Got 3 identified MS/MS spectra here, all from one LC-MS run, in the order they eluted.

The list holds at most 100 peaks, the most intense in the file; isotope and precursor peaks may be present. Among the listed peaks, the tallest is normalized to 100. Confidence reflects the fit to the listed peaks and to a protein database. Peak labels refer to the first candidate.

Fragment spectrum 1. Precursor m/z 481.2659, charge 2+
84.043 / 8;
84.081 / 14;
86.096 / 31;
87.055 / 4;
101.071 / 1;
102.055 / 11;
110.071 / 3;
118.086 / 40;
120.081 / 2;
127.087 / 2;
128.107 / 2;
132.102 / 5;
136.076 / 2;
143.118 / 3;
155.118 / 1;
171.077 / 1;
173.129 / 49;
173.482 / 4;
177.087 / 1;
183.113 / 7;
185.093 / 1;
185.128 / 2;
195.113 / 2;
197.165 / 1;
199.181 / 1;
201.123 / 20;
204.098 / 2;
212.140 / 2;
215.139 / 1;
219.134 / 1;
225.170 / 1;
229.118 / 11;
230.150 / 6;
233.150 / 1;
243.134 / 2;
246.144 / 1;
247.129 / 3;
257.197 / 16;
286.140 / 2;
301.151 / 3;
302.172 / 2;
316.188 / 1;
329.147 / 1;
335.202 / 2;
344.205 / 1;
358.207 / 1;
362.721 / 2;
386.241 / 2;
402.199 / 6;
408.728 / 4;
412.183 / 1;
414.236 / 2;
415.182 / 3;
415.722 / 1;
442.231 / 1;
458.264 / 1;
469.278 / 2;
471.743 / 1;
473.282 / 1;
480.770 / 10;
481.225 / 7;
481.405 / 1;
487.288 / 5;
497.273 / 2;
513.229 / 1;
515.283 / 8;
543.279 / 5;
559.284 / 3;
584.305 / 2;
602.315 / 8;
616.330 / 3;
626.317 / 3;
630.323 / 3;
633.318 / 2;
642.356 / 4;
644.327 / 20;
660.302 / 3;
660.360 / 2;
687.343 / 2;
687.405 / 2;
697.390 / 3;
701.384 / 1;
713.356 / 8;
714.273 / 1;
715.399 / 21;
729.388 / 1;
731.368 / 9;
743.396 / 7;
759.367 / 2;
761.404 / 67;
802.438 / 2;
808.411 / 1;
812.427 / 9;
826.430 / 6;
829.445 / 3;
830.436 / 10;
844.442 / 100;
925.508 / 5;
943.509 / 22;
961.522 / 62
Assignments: 132.102: y1+; 247.129: y2+; 761.404: y7+; 201.123: b2+; 386.241: b4+; 515.283: b5+; 602.315: b6+; 715.399: b7+; 358.207: b7++; 415.722: b8++; 229.118: y2-H2O+; 743.396: y7-H2O+; 183.113: b2-H2O+; 497.273: b5-H2O+; 584.305: b6-H2O+; 697.390: b7-H2O+; 173.129: a2+; 230.150: a3+; 487.288: a5+; 687.405: a7+; 961.522: precursor+; 402.199: internal GKES; 414.236: internal VGKE; 458.264: internal KESI; 84.043: imm E-H2O; 84.081: imm K-NH3; 86.096: imm L/I; 102.055: imm E
Potential peptides:
- TVGKESIDL, probability 0.95
Theoretical neutral mass: 960.5128 Da
Intensity explained: 49%
Bond coverage: 6 of 8

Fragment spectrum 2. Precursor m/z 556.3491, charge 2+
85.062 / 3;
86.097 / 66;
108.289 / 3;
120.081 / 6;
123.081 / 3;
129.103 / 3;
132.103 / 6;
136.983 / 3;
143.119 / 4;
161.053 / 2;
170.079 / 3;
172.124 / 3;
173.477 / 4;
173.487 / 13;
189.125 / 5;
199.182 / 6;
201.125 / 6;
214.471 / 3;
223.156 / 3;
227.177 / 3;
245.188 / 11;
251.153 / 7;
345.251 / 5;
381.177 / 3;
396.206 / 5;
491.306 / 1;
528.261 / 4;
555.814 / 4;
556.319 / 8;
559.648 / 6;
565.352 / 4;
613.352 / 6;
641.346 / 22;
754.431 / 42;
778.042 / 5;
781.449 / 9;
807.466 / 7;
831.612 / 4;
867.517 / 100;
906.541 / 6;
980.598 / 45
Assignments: 132.103: y1+; 245.188: y2+; 251.153: b2+; 528.261: b5+; 641.346: b6+; 754.431: b7+; 867.517: b8+; 980.598: b9+; 227.177: y2-H2O+; 396.206: b3-H2O+; 223.156: a2+; 613.352: a6+; 86.097: imm L/I
Potential peptides:
- HLYGGIILLL, probability 0.95
Theoretical neutral mass: 1110.6801 Da
Intensity explained: 71%
Bond coverage: 6 of 9

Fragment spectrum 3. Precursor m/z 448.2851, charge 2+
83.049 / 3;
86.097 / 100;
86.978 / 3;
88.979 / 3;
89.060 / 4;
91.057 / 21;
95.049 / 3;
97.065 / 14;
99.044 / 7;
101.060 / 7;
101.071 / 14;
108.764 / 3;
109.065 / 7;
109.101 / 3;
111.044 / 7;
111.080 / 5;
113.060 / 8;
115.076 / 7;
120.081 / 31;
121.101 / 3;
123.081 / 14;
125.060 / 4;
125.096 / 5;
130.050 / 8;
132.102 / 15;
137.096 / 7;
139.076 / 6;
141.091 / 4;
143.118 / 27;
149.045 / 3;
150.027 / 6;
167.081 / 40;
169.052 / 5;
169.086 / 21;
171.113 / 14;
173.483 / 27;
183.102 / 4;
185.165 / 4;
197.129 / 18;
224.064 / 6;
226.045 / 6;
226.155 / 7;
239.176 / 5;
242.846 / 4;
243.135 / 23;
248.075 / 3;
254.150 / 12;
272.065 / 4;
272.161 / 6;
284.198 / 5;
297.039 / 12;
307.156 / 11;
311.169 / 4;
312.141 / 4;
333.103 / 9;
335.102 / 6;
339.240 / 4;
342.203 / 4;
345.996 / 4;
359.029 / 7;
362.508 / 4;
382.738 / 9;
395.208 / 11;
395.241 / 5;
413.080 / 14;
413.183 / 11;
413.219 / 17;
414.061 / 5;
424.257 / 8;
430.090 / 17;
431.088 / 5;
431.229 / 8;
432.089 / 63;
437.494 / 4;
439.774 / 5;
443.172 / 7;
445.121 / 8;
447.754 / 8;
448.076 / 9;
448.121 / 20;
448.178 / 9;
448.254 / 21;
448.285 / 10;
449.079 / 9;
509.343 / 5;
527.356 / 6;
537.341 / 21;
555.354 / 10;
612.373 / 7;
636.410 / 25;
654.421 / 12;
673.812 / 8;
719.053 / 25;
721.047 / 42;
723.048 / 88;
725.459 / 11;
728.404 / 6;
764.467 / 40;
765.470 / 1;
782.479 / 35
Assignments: 132.102: y1+; 555.354: y5+; 612.373: y6+; 725.459: y7+; 782.479: y8+; 171.113: b2+; 284.198: b3+; 537.341: b6+; 764.467: b8+; 342.203: y3-NH3+; 143.118: a2+; 509.343: a6+; 439.774: precursor-NH3++; 448.285: precursor++; 254.150: internal GPV; 424.257: internal PVLN; 86.097: imm L/I; 765.470: b8+ 13C
Potential peptides:
- IGIGPVLNI, probability 0.90
Theoretical neutral mass: 894.5539 Da
Intensity explained: 26%
Bond coverage: 6 of 8

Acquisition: The sample derives from Homo sapiens. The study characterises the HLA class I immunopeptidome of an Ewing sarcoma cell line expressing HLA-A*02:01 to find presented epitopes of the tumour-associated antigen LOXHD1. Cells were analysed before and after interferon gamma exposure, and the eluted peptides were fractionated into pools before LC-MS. Recorded for this sample: run type: fraction series; strain: SK-N-MC expressing HLA-A*02:01; material: cells; health: Ewing sarcoma; treatment: untreated; extract: HLA class I peptides (bb7.2 immunoprecipitation); fraction: 6. No digest: the peptides were measured without adding a protease. Spectra were acquired on Orbitrap Fusion.